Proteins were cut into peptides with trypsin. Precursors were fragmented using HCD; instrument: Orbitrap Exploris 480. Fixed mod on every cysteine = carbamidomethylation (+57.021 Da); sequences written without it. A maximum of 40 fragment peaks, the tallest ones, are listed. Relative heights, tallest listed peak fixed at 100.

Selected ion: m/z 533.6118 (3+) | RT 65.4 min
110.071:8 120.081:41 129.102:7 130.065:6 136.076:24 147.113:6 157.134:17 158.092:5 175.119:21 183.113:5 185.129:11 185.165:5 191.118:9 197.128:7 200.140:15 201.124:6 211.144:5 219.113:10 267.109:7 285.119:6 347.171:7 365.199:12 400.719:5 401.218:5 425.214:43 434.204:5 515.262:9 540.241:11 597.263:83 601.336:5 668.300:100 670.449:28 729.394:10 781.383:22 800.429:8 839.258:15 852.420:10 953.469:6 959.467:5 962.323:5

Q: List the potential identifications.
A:
1. FAQSVLTAIAGDSYR (99%)

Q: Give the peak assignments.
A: imm. F (120.081); imm. Y (136.076); internal AI-CO (157.134); y1-NH3 (158.092); y1 (175.119); internal AI (185.129); a2 (191.118); b2 (219.113); b3 (347.171); y3 (425.214); b4 (434.204); b5-H2O (515.262); y4 (540.241); y5 (597.263); y6 (668.300); b7-H2O (729.394); y7 (781.383); b8-H2O (800.429); y8 (852.420); y9 (953.469)

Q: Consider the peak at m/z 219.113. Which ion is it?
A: Peak m/z 219.113 -> b2: the first 2 residues (FA), charge 1+.

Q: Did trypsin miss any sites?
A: No, none.